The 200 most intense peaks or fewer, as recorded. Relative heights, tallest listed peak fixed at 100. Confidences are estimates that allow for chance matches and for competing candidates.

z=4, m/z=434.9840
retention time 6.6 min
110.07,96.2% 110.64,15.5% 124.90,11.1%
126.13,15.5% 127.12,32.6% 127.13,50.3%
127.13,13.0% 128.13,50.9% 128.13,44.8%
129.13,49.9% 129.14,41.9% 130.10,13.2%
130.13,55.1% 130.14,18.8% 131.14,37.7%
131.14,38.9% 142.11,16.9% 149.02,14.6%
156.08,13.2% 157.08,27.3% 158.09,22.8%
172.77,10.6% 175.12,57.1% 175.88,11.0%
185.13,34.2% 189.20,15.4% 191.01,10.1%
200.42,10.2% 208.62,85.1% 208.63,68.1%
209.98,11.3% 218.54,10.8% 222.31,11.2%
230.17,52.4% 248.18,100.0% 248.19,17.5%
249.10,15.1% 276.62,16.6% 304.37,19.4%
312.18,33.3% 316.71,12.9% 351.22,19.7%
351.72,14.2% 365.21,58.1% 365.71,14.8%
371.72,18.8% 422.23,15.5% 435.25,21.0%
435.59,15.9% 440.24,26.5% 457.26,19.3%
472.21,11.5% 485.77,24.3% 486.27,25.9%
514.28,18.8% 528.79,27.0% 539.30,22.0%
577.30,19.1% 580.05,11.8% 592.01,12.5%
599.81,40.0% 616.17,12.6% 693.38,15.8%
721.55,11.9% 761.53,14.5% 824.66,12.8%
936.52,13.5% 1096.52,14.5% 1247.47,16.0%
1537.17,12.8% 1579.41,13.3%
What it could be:
  (+229.16)-GSR(+28.03)GNPSGGGNVQHR, high
Modified residues: a TMT 6/10/11-plex tag on the N-terminus and dimethylation on R3 | Formula: C67[13C]4H118N27[15N]O23 | Monoisotopic mass: 1735.9029 Da | Error: +2.3 ppm | Backbone bonds with an ion: 8 of 14 | Neutral mass: 1735.907 Da | Residues the ladder does not order: G1-N5, P6-S7, G10-N11
Ion assignments: 175.12 = y1, 312.18 = y2, 440.24 = y3, 539.30 = y4, 365.21 = b5 2+, 457.26 = b7 2+, 485.77 = b8 2+, 514.28 = b9 2+, 599.81 = b11 2+, 158.09 = y1-NH3, 422.23 = y3-H2O, 110.07 = Imm-H, 230.17 = intact tag, 126.13 = reporter, 127.12 = reporter, 127.13 = reporter, 127.13 = reporter, 128.13 = reporter, 128.13 = reporter, 129.13 = reporter, 129.14 = reporter, 130.13 = reporter, 130.14 = reporter, 131.14 = reporter, 131.14 = reporter, 365.71 = b5 2+ M+1, 486.27 = b8 2+ M+1

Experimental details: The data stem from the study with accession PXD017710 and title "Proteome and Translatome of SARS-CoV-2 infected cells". In terms of species, the sample is from Homo sapiens. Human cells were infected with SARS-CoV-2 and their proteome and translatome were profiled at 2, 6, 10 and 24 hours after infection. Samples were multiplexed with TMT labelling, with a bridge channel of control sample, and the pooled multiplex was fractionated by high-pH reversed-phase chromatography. Experimental condition: run type: fraction series; material: cells; fraction: 5. Peptides were produced with trypsin as the protease. Instrument = Q Exactive HF; fragmentation = HCD.